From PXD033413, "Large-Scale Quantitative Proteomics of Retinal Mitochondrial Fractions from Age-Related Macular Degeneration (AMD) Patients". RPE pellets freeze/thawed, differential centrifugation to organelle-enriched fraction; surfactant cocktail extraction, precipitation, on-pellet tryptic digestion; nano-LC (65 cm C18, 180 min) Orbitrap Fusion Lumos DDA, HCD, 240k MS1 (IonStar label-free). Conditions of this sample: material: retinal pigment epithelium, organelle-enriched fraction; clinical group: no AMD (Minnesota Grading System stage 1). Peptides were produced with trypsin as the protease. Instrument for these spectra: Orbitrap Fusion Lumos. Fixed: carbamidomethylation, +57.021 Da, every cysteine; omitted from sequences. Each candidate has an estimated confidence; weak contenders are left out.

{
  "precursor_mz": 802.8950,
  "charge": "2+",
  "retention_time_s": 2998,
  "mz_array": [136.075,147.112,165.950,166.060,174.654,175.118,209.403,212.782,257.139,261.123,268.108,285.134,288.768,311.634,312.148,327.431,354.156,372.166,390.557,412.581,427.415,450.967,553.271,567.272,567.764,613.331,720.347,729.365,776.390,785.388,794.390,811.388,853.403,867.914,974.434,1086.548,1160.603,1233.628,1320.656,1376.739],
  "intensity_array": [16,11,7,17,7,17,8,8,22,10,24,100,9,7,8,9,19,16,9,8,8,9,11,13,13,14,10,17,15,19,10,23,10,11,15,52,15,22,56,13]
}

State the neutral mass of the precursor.
1603.775 Da, which is the difference m/z − 1.00728 multiplied by 2.

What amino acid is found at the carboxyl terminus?
Lysine, symbol K.

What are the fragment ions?
147.112 y1 +K, 613.331 y5, 776.390 y6 +Y, 1086.548 y9 +PNV, 1233.628 y10 +F, 1320.656 y11 +S, 729.365 y12(2+) +H, 285.134 b2 +FH, 372.166 b3 +S, 720.347 y12-18(2+), 354.156 b3-18, 811.388 b7-18, 257.139 a2, 794.390 p-17(2+), 136.075 Imm-Y

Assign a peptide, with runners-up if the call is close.
FHSFPNVYHELSK
Est. probability: 0.99

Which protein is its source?
Lysophospholipase-like protein 1 (LYPLAL1, Q5VWZ2), residues 203 to 215.